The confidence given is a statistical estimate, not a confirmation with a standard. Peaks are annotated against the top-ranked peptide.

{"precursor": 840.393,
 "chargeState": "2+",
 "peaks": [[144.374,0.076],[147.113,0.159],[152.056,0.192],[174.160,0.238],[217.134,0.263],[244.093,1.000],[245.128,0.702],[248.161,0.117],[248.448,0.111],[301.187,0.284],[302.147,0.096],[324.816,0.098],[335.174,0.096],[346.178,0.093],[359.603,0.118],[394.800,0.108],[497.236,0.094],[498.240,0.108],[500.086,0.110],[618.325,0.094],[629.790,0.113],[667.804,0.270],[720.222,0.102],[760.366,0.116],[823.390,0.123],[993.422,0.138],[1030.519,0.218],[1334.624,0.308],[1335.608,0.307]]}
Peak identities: {"147.113": "y1+", "217.134": "a2+", "245.128": "b2+", "335.174": "y3+", "346.178": "b3+", "497.236": "int(PTPNS)", "498.240": "y4+", "667.804": "y11++", "760.366": "y6+", "1334.624": "y11+"}
Best hit: FPTPNSFEYVYGMK
Estimated confidence: 90%
Not ruled out: none found
Modified residues: none
Molecular formula: C80H110N16O22S
Calculated mass: 1678.7701 Da
Matched intensity: 38%
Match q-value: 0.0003
Protein's organism: Caenorhabditis elegans
Precursor neutral mass: 1678.771 Da
Order taken from the database: F1-P2, P4-E8, Y9-V10, G12-M13

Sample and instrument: The sample was obtained from Caenorhabditis elegans. Sample conditions: material: whole worm lysate, RNA bait pulldown; time: gravid adult; medium: NGM plates with E. coli HB101. Proteolysis was carried out with trypsin. The instrument was Q Exactive. These are deconvoluted peaks, so an ion of higher charge, the precursor included, can appear at its 1+ m/z.